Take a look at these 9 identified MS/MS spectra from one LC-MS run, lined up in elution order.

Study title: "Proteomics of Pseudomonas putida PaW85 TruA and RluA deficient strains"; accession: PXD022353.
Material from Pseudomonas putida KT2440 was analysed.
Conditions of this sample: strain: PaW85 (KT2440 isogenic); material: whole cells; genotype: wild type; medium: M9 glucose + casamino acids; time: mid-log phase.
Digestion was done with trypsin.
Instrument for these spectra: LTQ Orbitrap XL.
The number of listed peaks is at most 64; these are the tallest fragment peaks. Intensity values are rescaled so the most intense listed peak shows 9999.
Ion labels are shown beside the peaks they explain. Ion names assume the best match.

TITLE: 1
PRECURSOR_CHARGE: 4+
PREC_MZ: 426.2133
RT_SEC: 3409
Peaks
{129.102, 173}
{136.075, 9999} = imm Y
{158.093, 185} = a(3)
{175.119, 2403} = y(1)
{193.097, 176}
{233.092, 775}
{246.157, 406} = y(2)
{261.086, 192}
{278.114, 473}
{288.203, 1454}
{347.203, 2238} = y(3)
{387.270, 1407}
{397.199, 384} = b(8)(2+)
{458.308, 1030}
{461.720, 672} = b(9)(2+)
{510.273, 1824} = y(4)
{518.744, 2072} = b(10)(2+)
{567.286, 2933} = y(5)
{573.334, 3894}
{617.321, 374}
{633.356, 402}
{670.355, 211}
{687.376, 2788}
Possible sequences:
1) AGGKHNDLENVGYTAR, 0.99
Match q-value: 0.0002 | Residues whose order the peaks leave open: A1-L8
Probably co-isolated: YNDAVIR/2 at m/z 425.72, with b(2) 278.114, y(2) 288.203, y(3) 387.270, y(4) 458.308, y(5) 573.334, y(6) 687.376

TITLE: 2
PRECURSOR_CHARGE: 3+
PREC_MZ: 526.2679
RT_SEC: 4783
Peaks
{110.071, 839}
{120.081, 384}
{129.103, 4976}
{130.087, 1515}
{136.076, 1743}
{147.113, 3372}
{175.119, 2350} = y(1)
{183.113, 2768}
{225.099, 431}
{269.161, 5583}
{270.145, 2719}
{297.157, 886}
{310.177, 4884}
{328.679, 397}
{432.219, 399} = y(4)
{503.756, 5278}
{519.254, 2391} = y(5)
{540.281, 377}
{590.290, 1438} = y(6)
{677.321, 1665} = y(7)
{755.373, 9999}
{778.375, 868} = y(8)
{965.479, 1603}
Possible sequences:
1) QGATVIGTATSASGAER, 0.90
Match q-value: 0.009 | Residues whose order the peaks leave open: Q1-A9, G14-E16

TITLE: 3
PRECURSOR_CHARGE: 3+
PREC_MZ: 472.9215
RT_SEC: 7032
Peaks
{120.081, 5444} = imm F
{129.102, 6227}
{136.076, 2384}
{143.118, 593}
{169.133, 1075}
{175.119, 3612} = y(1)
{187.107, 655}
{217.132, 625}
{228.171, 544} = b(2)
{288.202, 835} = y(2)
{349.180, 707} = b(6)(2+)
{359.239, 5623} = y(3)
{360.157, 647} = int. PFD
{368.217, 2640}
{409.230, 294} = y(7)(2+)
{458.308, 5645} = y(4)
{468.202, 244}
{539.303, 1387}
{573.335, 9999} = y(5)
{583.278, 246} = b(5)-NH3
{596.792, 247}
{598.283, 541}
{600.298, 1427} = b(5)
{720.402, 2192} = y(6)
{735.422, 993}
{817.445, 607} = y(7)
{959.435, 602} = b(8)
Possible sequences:
1) VKENEPFDVALR, 0.98
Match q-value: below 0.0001 | Residues whose order the peaks leave open: V1-K2, E3-E5

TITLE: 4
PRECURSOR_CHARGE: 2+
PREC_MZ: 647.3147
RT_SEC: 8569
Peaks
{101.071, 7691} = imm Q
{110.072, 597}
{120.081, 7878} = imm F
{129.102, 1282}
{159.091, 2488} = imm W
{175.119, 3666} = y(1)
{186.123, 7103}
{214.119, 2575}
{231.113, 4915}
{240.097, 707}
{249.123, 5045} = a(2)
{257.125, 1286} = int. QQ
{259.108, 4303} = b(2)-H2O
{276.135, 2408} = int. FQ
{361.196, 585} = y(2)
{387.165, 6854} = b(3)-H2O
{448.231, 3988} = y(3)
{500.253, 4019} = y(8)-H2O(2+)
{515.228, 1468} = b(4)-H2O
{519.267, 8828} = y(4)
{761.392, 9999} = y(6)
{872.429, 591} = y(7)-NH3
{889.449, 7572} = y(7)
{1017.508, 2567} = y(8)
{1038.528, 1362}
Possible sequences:
1) EFQQLEASWR, 0.99
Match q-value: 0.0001 | Residues whose order the peaks leave open: E1-F2, L5-E6

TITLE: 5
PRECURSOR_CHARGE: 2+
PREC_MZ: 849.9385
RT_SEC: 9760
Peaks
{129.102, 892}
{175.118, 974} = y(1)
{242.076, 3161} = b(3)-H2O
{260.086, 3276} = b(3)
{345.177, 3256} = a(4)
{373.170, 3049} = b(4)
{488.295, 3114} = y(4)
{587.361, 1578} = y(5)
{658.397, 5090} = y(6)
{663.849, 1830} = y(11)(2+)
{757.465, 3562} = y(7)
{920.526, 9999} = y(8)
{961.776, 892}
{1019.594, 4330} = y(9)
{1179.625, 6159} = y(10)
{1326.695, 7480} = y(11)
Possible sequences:
1) DSGIFC[+57.0215]VYVAVGQKR, 0.99
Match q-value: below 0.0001 | Residues whose order the peaks leave open: D1-G3, G12-K14

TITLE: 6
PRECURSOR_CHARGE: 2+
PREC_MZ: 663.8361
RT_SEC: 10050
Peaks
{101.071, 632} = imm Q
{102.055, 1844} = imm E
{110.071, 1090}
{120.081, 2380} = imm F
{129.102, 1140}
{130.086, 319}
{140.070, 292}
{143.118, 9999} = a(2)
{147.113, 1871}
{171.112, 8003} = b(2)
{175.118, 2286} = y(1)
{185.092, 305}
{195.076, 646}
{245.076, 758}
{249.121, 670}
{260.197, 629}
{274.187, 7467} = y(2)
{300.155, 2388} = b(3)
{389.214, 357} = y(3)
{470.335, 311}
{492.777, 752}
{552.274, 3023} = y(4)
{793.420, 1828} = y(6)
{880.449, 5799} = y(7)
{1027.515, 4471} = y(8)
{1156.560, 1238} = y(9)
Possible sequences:
1) GLEFSQIYDVR, 0.99
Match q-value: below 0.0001 | Residues whose order the peaks leave open: G1-L2, Q6-I7

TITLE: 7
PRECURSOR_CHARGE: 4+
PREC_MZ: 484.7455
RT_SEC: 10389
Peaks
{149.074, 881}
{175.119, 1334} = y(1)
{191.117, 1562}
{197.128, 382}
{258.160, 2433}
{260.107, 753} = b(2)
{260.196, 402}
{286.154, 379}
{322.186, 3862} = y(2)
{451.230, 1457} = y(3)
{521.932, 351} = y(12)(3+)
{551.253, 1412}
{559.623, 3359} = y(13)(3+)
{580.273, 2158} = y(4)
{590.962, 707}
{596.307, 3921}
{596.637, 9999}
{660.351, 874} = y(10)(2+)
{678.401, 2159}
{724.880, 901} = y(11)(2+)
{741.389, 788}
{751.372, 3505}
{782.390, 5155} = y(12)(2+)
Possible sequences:
1) MQLDEIRKDLNEEFR, 0.99
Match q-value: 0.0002 | Residues whose order the peaks leave open: M1-Q2, I6-N11

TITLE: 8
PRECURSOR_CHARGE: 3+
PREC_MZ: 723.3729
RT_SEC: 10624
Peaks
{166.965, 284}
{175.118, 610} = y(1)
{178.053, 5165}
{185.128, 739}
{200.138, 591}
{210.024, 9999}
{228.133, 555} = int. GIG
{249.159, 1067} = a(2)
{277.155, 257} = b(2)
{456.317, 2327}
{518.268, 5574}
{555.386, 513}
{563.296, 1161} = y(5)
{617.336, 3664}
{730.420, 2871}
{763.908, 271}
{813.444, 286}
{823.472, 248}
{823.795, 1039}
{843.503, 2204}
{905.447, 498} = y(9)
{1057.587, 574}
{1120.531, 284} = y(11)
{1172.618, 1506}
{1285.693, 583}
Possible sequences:
1) IYASTTNALINTGDGIGM[+15.9949]ALR, 0.90
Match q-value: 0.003 | Residues whose order the peaks leave open: I1-Y2, A3-I10, N11-T12, G13-I16, G17-L20

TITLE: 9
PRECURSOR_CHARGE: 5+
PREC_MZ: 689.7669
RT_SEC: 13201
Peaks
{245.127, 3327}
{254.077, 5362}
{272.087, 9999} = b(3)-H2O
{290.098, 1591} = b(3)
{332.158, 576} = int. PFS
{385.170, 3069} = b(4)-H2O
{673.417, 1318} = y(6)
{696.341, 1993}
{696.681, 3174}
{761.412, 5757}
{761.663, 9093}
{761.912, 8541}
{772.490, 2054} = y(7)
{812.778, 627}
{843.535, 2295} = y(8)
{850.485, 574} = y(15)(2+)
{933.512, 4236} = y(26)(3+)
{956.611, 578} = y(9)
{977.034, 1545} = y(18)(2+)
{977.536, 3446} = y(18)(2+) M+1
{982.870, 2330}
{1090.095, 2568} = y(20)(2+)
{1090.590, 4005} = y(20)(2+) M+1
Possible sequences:
1) DSSIPFSYLAGKPEPVGYSHDIQLAVVDALKK, 0.90
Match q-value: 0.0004 | Residues whose order the peaks leave open: D1-S3, I4-F6, S7-K12, P13-E14, P15-G17, Y18-Q23, V27-K32